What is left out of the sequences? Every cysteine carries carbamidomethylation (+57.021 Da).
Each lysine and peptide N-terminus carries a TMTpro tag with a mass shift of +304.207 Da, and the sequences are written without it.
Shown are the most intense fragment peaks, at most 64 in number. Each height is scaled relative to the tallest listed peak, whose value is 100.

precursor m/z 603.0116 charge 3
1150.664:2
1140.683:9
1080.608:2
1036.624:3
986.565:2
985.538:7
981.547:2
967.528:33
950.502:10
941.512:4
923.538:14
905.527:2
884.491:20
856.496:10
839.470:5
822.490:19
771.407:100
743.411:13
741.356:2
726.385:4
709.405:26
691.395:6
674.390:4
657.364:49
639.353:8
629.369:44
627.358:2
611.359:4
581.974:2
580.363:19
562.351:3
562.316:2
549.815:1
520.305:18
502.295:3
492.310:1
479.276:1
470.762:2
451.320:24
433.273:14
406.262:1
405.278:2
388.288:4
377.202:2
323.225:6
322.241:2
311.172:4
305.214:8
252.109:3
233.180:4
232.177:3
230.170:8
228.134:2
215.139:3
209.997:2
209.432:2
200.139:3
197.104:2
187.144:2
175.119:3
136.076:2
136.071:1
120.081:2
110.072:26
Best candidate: QSHNLTLEEK, 99%
PTMs: only the fixed ones; Matched intensity: 83%; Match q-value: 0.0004; Protein match: Microtubule-actin cross-linking factor 1 isoform X1 (MACF1, A0A9F2QZF6); Location: 3636-3645; Taxon: Python bivittatus; Order taken from the database: none
Fragment ions:
ion	m/z
b4	771.41
b3	657.36
a3	629.37
b6-18	967.53
imm(H)	110.07
y3	709.41
y1	451.32
b5	884.49
y2	580.36
y4	822.49
b2	520.31
b1	433.27
y5	923.54
a4	743.41
a5	856.50
b3-18	639.35
intact tag	305.21
b6	985.54
y3-18	691.40
y2-18	562.35
y6	1036.62
b2-18	502.30
internal LT	215.14
internal NL-28	200.14
internal HN	252.11
internal LT-28	187.14
b4-18(2+)	377.20
internal NL	228.13
y5-18	905.53
a1	405.28
y7	1150.66
b7-18	1080.61
a2	492.31
b7(2+)	549.82

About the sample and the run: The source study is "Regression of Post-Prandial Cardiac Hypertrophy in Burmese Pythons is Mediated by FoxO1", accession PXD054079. Species sampled: Python bivittatus. Sample details: material: heart ventricle tissue; mixed: pooled feeding timepoints (TMT multiplex). Enzymatic digestion was performed using trypsin. The mass spectrometer used for acquisition was Q Exactive HF-X. Multiply charged fragments may be listed at their singly charged m/z, since the data were charge-deconvoluted.